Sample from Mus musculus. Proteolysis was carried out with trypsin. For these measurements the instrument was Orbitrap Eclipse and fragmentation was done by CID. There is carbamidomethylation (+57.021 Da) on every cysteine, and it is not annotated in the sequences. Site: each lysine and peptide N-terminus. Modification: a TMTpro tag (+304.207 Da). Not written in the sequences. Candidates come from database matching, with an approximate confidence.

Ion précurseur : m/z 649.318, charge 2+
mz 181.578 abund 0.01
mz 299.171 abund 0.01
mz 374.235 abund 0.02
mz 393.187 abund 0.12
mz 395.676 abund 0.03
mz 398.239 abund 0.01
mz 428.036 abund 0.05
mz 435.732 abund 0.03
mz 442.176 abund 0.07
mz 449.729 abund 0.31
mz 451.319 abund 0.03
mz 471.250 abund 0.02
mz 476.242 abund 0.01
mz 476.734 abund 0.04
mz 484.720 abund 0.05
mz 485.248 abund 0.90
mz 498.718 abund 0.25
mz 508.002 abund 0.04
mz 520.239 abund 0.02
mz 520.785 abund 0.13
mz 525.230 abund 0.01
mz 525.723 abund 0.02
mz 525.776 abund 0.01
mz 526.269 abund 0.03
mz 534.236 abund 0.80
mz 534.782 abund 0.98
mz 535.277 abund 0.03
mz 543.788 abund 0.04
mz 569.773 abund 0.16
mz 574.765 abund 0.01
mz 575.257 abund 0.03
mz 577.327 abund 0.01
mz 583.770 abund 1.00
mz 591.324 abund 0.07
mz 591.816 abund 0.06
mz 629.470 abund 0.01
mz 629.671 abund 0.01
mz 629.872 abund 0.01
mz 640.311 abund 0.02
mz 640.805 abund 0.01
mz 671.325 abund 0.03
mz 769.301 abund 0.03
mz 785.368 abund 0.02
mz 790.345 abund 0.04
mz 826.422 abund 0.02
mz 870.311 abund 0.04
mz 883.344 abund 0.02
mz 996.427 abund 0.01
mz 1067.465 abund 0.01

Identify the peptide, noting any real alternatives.
1. S(+79.97)CHNLAVL (0.99)

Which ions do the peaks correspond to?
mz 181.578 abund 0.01 none
mz 299.171 abund 0.01 internal NLA
mz 374.235 abund 0.02 none
mz 393.187 abund 0.12 b4-H3PO4²⁺
mz 395.676 abund 0.03 none
mz 398.239 abund 0.01 internal NLAV
mz 428.036 abund 0.05 none
mz 435.732 abund 0.03 none
mz 442.176 abund 0.07 b4²⁺
mz 449.729 abund 0.31 b5-H3PO4²⁺
mz 451.319 abund 0.03 none
mz 471.250 abund 0.02 none
mz 476.242 abund 0.01 none
mz 476.734 abund 0.04 none
mz 484.720 abund 0.05 none
mz 485.248 abund 0.90 b6-H3PO4²⁺
mz 498.718 abund 0.25 b5²⁺
mz 508.002 abund 0.04 none
mz 520.239 abund 0.02 none
mz 520.785 abund 0.13 none
mz 525.230 abund 0.01 b6-H2O²⁺
mz 525.723 abund 0.02 b6-NH3²⁺
mz 525.776 abund 0.01 none
mz 526.269 abund 0.03 none
mz 534.236 abund 0.80 b6²⁺
mz 534.782 abund 0.98 b7-H3PO4²⁺
mz 535.277 abund 0.03 none
mz 543.788 abund 0.04 none
mz 569.773 abund 0.16 none
mz 574.765 abund 0.01 b7-H2O²⁺
mz 575.257 abund 0.03 b7-NH3²⁺
mz 577.327 abund 0.01 none
mz 583.770 abund 1.00 b7²⁺
mz 591.324 abund 0.07 none
mz 591.816 abund 0.06 none
mz 629.470 abund 0.01 none
mz 629.671 abund 0.01 none
mz 629.872 abund 0.01 none
mz 640.311 abund 0.02 parent-H2O²⁺
mz 640.805 abund 0.01 parent-NH3²⁺
mz 671.325 abund 0.03 b3-H3PO4
mz 769.301 abund 0.03 b3
mz 785.368 abund 0.02 b4-H3PO4
mz 790.345 abund 0.04 none
mz 826.422 abund 0.02 y7
mz 870.311 abund 0.04 none
mz 883.344 abund 0.02 b4
mz 996.427 abund 0.01 b5
mz 1067.465 abund 0.01 b6

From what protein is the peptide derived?
GTP-binding protein REM 1 (Rem1, O35929), residues 290 to 297.

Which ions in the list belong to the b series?
b3, b4, b5, b6 and b7.

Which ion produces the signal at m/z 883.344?
Peak at m/z 883.344, assigned b4: the first 4 residues (SCHN), charge 1+.

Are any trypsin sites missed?
None present.